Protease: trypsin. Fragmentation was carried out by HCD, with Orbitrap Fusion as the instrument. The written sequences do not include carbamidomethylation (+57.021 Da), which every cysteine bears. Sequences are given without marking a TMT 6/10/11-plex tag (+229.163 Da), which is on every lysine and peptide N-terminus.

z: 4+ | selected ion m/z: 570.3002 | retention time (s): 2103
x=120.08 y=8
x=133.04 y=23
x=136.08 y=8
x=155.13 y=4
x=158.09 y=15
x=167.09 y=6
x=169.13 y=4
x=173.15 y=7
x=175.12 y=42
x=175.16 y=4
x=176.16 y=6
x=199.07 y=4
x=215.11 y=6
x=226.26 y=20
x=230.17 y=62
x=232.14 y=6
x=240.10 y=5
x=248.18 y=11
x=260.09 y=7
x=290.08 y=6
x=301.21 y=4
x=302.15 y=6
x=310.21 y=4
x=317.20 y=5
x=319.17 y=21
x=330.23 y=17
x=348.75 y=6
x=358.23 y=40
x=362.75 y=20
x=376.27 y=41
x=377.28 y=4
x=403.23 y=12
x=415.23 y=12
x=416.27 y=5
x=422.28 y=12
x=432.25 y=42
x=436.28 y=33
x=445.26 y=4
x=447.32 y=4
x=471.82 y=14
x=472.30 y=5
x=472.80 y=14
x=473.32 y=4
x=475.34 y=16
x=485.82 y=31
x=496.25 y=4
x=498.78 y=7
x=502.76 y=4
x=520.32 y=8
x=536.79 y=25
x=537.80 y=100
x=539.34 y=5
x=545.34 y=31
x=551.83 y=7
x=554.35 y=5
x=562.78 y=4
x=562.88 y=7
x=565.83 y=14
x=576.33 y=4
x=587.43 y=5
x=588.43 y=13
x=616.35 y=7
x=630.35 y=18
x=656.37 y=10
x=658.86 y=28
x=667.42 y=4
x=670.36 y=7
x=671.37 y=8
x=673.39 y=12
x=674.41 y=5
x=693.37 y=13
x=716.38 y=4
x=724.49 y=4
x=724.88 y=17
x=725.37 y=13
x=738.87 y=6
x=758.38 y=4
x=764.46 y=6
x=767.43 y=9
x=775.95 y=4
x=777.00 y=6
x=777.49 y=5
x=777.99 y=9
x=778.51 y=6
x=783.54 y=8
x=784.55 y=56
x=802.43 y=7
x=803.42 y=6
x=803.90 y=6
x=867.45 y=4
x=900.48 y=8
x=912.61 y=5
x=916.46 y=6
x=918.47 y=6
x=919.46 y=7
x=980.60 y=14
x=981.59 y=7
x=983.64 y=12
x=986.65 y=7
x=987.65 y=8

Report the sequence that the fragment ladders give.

The precursor at m/z 570.3002, charge 4+, has a neutral mass of 2277.172 Da.

From a start of water plus a proton (19.018), the y ions read from the C-terminal end:
y1 175.12: +156.10 = R
y2 232.14: +57.02 = G
y3 319.17: +87.03 = S
y4 432.25: +113.08 = L/I
y5 545.34: +113.09 = L/I
y6 673.39: +128.05 = Q
y7 802.43: +129.04 = E
Last y ion to whole peptide (MH+): 1475.75 = residues not identified by this step

b ladder, read from the N-terminal end, beginning with a proton (1.007):
b1 587.43: +586.42 = K(+229.16) with the terminal +229.16
b2 724.49: +137.06 = H

Joining the ladders at b 724.49 and y 802.43: 752.27 = residues not identified by this step

Partial sequence: KH{752.27}EQLLSGR. Leu and Ile weigh the same, so both are written L.

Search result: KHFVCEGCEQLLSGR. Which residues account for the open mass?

FVC(cam)EGC(cam) accounts for the 752.27 gap (calc. 752.262).
Total: 2277.176 Da calculated, 2277.172 Da from the precursor.

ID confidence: almost certain, 99%
Fragment assignments: 120.08 is immonium F | 133.04 is immonium C(cam) | 158.09 is y1-NH3 | 175.12 is y1 | 215.11 is y2-NH3 | 230.17 is intact tag | 232.14 is y2 | 302.15 is y3-NH3 | 319.17 is y3 | 362.75 is b2++ | 415.23 is y4-NH3 | 432.25 is y4 | 436.28 is b3++ | 485.82 is b4++ | 545.34 is y5 | 565.83 is b5++ | 587.43 is b1 | 630.35 is b6++ | 656.37 is y6-NH3 | 658.86 is b7++ | 673.39 is y6 | 724.49 is b2 | 738.87 is b8++ | 802.43 is y7